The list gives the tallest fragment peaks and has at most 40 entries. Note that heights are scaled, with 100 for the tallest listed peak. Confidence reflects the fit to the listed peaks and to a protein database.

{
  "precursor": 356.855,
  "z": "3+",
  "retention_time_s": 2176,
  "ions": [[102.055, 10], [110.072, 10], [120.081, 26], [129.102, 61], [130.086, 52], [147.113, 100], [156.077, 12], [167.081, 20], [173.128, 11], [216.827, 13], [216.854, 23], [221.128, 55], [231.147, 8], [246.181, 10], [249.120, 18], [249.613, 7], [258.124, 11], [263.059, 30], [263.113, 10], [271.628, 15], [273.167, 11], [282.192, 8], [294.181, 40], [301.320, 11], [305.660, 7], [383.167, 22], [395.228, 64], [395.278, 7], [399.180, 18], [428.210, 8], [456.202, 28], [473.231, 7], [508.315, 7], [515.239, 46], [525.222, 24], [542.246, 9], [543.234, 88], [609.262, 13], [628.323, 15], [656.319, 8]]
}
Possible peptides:
* EMRGSITFK 99%
Modifications: none
Intensity explained: 53%
Cleavages seen: 4 of 8
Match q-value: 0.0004
Protein's organism: Mus musculus
Observed mass: 1067.543 Da
Stretches of unproven order: E1-S5
Fragment assignments:
102.055: a1
120.081: Imm-F
129.102: y1-H2O
130.086: y1-NH3
147.113: y1
294.181: y2
395.228: y3
399.180: b3-H2O
456.202: b4-H2O
508.315: y4
543.234: b5-H2O
656.319: b6-H2O

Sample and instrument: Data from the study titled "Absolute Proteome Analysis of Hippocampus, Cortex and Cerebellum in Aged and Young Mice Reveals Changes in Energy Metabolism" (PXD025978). The material is from Mus musculus. Experimental condition: strain: C57BL/10J; extract: SDS lysate, MED FASP LysC and trypsin digest. Protease for the digest: trypsin. Instrument: Q Exactive HF, HCD.